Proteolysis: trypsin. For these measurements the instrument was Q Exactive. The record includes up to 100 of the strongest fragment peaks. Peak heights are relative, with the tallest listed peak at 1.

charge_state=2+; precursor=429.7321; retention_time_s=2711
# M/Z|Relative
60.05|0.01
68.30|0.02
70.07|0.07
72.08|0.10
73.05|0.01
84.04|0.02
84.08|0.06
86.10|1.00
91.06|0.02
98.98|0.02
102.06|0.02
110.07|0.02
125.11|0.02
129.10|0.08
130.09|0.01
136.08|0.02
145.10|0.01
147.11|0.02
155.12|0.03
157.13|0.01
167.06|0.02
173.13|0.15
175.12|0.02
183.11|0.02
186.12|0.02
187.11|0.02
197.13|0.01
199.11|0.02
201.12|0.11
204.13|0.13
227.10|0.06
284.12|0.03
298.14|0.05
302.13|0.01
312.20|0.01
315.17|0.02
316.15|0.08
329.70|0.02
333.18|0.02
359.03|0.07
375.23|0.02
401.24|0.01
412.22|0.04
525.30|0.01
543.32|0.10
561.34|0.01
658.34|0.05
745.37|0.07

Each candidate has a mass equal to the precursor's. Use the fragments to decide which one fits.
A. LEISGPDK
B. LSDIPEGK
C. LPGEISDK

The answer is B.

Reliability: 99%
Fragment ions:
147.11,y1+
204.13,y2+
333.18,y3+
543.32,y5+
658.34,y6+
745.37,y7+
201.12,b2+
316.15,b3+
129.10,y1-H2O+
130.09,y1-NH3+
186.12,y2-H2O+
187.11,y2-NH3+
315.17,y3-H2O+
412.22,y4-H2O+
525.30,y5-H2O+
183.11,b2-H2O+
298.14,b3-H2O+
173.13,a2+
199.11,int. PE-CO
227.10,int. PE
284.12,int. PEG
60.05,imm(S)
70.07,imm(P)
84.04,imm(E-H2O)
84.08,imm(K-NH3)
86.10,imm(L/I)
102.06,imm(E)